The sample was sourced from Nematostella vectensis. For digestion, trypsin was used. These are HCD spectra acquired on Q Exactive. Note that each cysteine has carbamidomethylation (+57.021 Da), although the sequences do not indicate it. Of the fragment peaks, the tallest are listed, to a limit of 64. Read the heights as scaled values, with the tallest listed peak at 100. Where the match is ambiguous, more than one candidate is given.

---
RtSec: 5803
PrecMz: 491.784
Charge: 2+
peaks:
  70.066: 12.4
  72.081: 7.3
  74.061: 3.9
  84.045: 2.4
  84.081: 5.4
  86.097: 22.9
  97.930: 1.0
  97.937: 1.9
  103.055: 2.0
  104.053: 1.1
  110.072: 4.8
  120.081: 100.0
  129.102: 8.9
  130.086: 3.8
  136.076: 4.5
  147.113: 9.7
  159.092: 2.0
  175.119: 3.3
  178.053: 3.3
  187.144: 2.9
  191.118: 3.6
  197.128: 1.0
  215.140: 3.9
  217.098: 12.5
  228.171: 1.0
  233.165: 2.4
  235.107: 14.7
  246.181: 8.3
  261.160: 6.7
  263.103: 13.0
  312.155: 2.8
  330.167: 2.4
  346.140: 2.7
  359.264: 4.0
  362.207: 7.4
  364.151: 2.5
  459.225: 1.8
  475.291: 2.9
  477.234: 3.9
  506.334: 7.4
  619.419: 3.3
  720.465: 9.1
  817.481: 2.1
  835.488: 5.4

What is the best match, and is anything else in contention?
FDTIFIVK
Reliability: 99%

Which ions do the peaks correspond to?
147.11  y1
246.18  y2
359.26  y3
506.33  y4
619.42  y5
720.47  y6
835.49  y7
263.10  b2
364.15  b3
477.23  b4
129.10  y1-H2O
130.09  y1-NH3
228.17  y2-H2O
817.48  y7-H2O
346.14  b3-H2O
459.23  b4-H2O
235.11  a2
187.14  int. TI-CO
197.13  int. TI-H2O
215.14  int. TI
233.17  int. IF-CO
261.16  int. IF
312.16  int. DTI-H2O
330.17  int. DTI
362.21  int. TIF
475.29  int. TIFI
72.08  imm V
74.06  imm T
84.08  imm K-NH3
86.10  imm L/I
120.08  imm F

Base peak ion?
What appears at m/z 120.081 is imm F, namely the immonium ion of phenylalanine.

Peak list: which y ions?
y1, y2, y3, y4, y5, y6 and y7.

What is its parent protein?
DNA replication licensing factor MCM5 (NEMVEDRAFT_v1g238608, A7RIT1), residues 510 to 517.